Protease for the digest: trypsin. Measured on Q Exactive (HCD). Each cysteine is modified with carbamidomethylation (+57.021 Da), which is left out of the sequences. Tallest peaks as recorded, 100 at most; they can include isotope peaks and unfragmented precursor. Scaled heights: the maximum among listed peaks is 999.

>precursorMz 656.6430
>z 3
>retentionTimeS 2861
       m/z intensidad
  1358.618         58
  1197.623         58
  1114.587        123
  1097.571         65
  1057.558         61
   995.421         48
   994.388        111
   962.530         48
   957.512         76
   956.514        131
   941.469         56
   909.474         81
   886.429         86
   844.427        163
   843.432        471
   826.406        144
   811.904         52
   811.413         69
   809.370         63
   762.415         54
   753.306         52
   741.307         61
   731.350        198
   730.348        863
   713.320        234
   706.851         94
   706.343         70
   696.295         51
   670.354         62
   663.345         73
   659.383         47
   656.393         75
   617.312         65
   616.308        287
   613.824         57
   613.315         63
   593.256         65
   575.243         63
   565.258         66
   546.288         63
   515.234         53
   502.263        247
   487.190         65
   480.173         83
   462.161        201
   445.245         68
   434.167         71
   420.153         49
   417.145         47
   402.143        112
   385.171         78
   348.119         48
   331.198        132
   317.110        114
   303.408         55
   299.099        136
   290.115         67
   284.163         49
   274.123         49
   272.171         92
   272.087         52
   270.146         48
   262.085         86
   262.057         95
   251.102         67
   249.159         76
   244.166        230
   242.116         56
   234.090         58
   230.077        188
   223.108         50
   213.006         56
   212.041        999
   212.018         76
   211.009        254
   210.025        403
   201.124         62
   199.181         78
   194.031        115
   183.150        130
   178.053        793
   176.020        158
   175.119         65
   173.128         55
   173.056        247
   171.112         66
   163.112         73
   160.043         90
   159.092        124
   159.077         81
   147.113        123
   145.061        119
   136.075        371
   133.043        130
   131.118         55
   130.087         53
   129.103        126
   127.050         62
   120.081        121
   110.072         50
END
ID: DGGSYICTGTLLNNGNSPK
Probability: 99%
Mods: only the fixed ones | Formula: C81H130N24O31S | Theoretical neutral mass: 1966.9055 Da | Precursor mass error: +0.9 ppm | Explained intensity: 48% | Cleavages seen: 16 of 18 | Residues whose order the peaks leave open: D1-G2, C7-T8
Peaks accounted for:
  147.11 y1+
  244.17 y2+
  331.20 y3+
  445.25 y4+
  502.26 y5+
  616.31 y6+
  730.35 y7+
  843.43 y8+
  956.51 y9+
  1057.56 y10+
  1114.59 y11+
  826.41 y15++
  173.06 b2+
  230.08 b3+
  317.11 b4+
  480.17 b5+
  593.26 b6+
  129.10 y1-H2O+
  130.09 y1-NH3+
  713.32 y7-NH3+
  1197.62 y12-H2O+
  299.10 b4-H2O+
  462.16 b5-H2O+
  575.24 b6-H2O+
  994.39 b10-H2O+
  145.06 a2+
  565.26 a6+
  159.08 int. TG
  223.11 int. SY-CO
  234.09 int. CT-CO
  251.10 int. SY
  262.09 int. CT
  274.12 int. IC
  420.15 int. CTGT
  133.04 C(cam) immonium
  136.08 Y immonium
  617.31 y6+ iso1
  731.35 y7+ iso1
  957.51 y9+ iso1